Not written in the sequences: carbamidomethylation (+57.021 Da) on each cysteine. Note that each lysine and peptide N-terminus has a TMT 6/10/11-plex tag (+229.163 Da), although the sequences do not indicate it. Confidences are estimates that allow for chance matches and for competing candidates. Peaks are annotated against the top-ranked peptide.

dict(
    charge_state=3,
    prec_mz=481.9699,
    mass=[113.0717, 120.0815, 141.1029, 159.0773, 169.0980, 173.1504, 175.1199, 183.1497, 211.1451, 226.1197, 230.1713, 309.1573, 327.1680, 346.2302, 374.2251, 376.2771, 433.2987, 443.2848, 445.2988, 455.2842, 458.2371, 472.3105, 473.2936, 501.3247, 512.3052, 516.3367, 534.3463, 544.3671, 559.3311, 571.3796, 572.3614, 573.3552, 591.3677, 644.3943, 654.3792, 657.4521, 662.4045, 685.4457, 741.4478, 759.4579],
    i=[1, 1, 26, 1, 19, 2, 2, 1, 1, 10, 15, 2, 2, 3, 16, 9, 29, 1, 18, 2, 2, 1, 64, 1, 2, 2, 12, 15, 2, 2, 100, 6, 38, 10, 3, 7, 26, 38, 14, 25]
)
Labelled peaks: 572.3614 = b4, 473.2936 = b3, 591.3677 = y4, 685.4457 = b5, 433.2987 = y2, 141.1029 = internal PA-CO, 662.4045 = y5, 759.4579 = y6, 169.0980 = internal PA, 445.2988 = a3, 374.2251 = b2, 230.1713 = whole tag, 544.3671 = a4, 741.4478 = y6-H2O, 534.3463 = y3, 644.3943 = y5-H2O, 226.1197 = internal PAG, 376.2771 = y1, 657.4521 = a5, 573.3552 = y4-H2O, 346.2302 = a2, 516.3367 = y3-H2O, 455.2842 = b3-H2O, 327.1680 = internal PAGT, 159.0773 = internal GT, 211.1451 = internal LP, 183.1497 = internal LP-CO
Candidates:
  GSVVLPAGTGK (prob. 99%)
Modified residues: only the fixed ones
Calculated monoisotopic mass: 1442.8863 Da
Share of listed intensity explained: 96%
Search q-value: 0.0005
Protein match: Large ribosomal subunit protein uL1 (rplA, Q0K603)
Location: 61-71
Measured neutral mass: 1442.888 Da

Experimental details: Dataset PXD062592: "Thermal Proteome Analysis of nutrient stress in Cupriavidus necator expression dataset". Biological source: Cupriavidus necator H16. Experimental condition: strain: H16; material: cells. Proteins were proteolysed with trypsin. Spectra from Q Exactive. These are deconvoluted peaks, so an ion of higher charge, the precursor included, can appear at its 1+ m/z.